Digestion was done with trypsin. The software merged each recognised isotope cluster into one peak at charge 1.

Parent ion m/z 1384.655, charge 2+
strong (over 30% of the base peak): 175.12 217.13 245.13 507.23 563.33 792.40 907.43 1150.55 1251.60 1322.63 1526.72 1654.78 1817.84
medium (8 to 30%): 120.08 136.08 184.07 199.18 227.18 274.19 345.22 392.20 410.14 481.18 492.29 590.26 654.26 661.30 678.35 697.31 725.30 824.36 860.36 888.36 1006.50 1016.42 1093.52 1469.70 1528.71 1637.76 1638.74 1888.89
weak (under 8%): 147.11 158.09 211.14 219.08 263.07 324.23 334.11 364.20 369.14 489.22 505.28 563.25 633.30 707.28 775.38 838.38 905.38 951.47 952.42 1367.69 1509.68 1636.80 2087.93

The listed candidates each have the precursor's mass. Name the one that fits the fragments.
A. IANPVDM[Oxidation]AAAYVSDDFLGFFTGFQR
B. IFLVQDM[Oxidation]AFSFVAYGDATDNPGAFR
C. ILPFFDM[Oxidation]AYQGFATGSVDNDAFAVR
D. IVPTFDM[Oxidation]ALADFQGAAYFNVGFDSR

ILPFFDM[Oxidation]AYQGFATGSVDNDAFAVR, labeled C.

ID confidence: 99%
Fragment matches:
175.12 → y1+
274.19 → y2+
345.22 → y3+
492.29 → y4+
563.33 → y5+
678.35 → y6+
792.40 → y7+
907.43 → y8+
1006.50 → y9+
1093.52 → y10+
1150.55 → y11+
1251.60 → y12+
1322.63 → y13+
1469.70 → y14+
1526.72 → y15+
1654.78 → y16+
1817.84 → y17+
1888.89 → y18+
227.18 → b2+
324.23 → b3+
951.47 → b8+
158.09 → y1-NH3+
775.38 → y7-NH3+
1637.76 → y16-NH3+
199.18 → a2+
211.14 → internal LP
217.13 → internal PF-CO
219.08 → internal M[Oxidation]A
245.13 → internal PF
263.07 → internal DM[Oxidation]
334.11 → internal DM[Oxidation]A
392.20 → internal PFF
410.14 → internal FDM[Oxidation]
481.18 → internal FDM[Oxidation]A
505.28 → internal LPFF
507.23 → internal PFFD
654.26 → internal PFFDM[Oxidation]
725.30 → internal PFFDM[Oxidation]A
120.08 → immonium F
136.08 → immonium Y